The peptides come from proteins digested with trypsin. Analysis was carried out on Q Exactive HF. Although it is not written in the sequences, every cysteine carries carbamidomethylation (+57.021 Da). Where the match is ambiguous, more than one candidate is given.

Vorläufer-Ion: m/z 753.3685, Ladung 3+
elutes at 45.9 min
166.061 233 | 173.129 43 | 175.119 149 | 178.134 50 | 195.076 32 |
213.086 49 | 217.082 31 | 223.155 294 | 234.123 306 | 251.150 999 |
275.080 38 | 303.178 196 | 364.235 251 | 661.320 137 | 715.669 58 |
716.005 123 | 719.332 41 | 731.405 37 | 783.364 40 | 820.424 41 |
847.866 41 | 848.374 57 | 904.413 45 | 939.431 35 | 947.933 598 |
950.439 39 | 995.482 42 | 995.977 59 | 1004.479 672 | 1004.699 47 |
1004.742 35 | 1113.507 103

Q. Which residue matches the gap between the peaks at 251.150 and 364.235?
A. Subtraction gives 113.085, which matches the residue mass of leucine or isoleucine (L/I) (113.084).

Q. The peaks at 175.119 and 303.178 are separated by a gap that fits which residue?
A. A gap of 128.059 fits glutamine (Q), residue mass 128.059.

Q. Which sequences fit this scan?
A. LHISIEEDSERESLTSEQR
Certainty: 99%

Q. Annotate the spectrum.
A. y1 at 175.119; internal SE at 217.082; a2 at 223.155; b2 at 251.150; y2 at 303.178; b3 at 364.235; y11^2 at 661.320; y18^3 at 715.669; y18^3 13C at 716.005; y13^2 at 783.364; y7 at 820.424; y14^2 at 847.866; y14^2 13C at 848.374; y15^2 at 904.413; y16-17^2 at 939.431; y16^2 at 947.933; y17-18^2 at 995.482; y17-18^2 13C at 995.977; y17^2 at 1004.479